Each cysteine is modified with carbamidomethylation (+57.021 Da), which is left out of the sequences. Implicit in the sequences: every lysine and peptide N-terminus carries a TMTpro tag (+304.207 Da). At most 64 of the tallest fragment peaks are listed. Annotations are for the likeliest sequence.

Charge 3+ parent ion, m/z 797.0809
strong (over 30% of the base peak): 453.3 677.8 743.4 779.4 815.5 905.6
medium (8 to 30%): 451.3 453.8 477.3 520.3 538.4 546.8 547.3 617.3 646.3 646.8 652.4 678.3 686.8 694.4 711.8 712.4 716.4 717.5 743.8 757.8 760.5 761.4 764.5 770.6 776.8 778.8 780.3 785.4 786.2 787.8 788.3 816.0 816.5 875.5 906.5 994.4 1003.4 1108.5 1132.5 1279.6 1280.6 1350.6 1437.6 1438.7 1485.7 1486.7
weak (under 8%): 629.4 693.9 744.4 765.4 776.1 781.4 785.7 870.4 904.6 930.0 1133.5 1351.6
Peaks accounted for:
760.5	y6
875.5	y7
1003.4	y8
1132.5	y9
1279.6	y10
1350.6	y11
1437.6	y12
788.3	y13^2+
617.3	b3
716.4	b4
477.3	b6^2+
520.3	b7^2+
694.4	b10^2+
757.8	b11^2+
743.4	y6-NH3
815.5	b5 or b12^2+
717.5	b4 isotope
1133.5	y9 isotope
1351.6	y11 isotope
1438.7	y12 isotope
Ranking: {"AQLVVHSAFEQDVEELDR": 0.99}
Elemental formula: C98[13C]7H166N26[15N]2O35
Mass error: -1.6 ppm
Explained intensity: 27%
Cleavages seen: 10 of 17
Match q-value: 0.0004
Protein's organism: Homo sapiens
Observed mass: 2388.221 Da

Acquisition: The sample was prepared from Homo sapiens. Chemical proteomic (activity-based protein profiling) study of bicyclopyrrolidine acrylamide stereoprobes to find proteins they engage stereoselectively in human cancer cells, leading to a TRMT112 ligand that acts only in the METTL5 complex. These runs are fractions of one TMT multiplex from protein-directed ABPP in Ramos cells pretreated with non-alkyne competitors or DMSO and then with stereomatched alkyne probes. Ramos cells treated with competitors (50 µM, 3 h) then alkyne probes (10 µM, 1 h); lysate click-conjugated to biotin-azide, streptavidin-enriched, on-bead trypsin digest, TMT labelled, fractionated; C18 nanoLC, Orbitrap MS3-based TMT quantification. Experimental condition: strain: Ramos; material: cells; extract: streptavidin enrichment of probe-labelled proteins (protein-directed ABPP); method: TMT multiplex, MS3, Orbitrap; multiplexed conditions: DMSO or competitors FWG-1A, FWG-1B, FWG-2A, FWG-2B (50 µM, 3 h) followed by alkyne probes FWG-3A, FWG-3B, FWG-4A, FWG-4B (10 µM, 1 h); fraction: 05. Enzyme: trypsin. For these spectra the fragmentation method was CID. Fragment tolerance: 0.5 m/z.